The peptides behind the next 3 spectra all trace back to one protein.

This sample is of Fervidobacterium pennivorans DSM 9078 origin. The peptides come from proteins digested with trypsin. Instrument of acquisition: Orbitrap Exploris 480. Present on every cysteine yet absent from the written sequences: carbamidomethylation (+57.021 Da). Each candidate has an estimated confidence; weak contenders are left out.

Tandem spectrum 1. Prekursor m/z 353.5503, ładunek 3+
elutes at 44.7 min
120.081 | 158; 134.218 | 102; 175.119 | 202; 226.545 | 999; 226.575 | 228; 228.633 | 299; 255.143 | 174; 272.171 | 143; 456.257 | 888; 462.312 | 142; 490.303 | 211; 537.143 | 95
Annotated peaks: imm(F) 120.081; y1 175.119; y4²⁺ 228.633; y2-NH3 255.143; y2 272.171; y4 456.257; b4 490.303
Best hit: KLTFLPSPR (99%)

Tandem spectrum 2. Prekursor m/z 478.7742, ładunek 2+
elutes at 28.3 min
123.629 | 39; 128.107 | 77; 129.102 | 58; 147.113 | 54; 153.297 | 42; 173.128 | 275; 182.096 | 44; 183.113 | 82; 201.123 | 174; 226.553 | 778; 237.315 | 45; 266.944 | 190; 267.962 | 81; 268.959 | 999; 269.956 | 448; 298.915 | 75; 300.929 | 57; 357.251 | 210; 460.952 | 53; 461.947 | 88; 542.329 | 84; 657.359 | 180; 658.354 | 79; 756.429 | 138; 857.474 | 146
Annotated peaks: y1-H2O 129.102; y1 147.113; a2 173.128; b2-H2O 183.113; b2 201.123; y3 357.251; y5 542.329; y6 657.359; y7 756.429; y8 857.474
Best hit: VTVDGQPLK (99%)

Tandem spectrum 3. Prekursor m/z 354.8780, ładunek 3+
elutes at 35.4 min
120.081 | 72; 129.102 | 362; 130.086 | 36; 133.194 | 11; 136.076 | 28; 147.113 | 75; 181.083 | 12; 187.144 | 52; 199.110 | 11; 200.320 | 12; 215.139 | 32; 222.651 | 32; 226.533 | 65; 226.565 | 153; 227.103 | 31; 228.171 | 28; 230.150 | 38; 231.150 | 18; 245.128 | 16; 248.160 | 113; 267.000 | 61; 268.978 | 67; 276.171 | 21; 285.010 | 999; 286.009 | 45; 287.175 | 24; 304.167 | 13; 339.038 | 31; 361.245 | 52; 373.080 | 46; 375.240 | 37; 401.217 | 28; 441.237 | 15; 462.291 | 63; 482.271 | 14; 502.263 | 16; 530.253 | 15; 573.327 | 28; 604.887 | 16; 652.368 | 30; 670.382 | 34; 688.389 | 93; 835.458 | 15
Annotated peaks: imm(F) 120.081; y1-H2O 129.102; y1-NH3 130.086; y1 147.113; b2 228.171; y2-H2O 230.150; y2 248.160; y3 361.245; b3 375.240; internal PETL 441.237; y4 462.291; internal KFPE 502.263; y5-H2O 573.327; y6-H2O 670.382; y6 688.389; y7 835.458
Best hit: VKFPETLTK (99%)

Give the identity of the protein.
pullulanase (Ferpe_1793, H9UEA3).

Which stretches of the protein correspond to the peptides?
VKFPETLTK (77-85), VTVDGQPLK (163-171), KLTFLPSPR (769-777).

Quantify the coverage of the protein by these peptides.
Of 849 residues, they cover 27 (3%).